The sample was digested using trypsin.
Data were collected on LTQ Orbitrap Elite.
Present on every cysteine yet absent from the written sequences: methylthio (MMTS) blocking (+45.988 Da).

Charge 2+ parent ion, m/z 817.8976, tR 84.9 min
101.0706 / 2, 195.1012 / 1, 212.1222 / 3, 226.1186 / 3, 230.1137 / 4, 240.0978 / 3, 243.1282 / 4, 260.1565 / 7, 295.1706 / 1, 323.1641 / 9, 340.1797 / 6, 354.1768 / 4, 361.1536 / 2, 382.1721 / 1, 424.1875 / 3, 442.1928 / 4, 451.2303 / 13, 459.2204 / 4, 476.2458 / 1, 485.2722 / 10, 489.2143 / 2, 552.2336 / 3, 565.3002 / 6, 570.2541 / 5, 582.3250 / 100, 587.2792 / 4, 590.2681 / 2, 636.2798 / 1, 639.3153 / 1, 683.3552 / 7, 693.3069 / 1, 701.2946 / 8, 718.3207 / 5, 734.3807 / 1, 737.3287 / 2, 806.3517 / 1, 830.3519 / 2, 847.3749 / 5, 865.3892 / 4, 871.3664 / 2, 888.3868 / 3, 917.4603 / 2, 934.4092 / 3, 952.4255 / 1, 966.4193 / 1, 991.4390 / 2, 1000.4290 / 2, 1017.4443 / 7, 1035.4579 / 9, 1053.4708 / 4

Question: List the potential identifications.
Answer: QTQTQMFSTPPQQL 99%

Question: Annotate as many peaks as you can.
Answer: 485.2722 (y4); 582.3250 (y5); 230.1137 (b2); 459.2204 (b4); 587.2792 (b5); 718.3207 (b6); 865.3892 (b7); 952.4255 (b8); 1053.4708 (b9); 565.3002 (y5-NH3); 442.1928 (b4-NH3); 570.2541 (b5-NH3); 701.2946 (b6-NH3); 847.3749 (b7-H2O); 934.4092 (b8-H2O); 1035.4579 (b9-H2O); 101.0706 (a1); 226.1186 (internal PQ); 354.1768 (internal PQQ); 361.1536 (internal TQM); 451.2303 (internal PPQQ); 489.2143 (internal QTQM)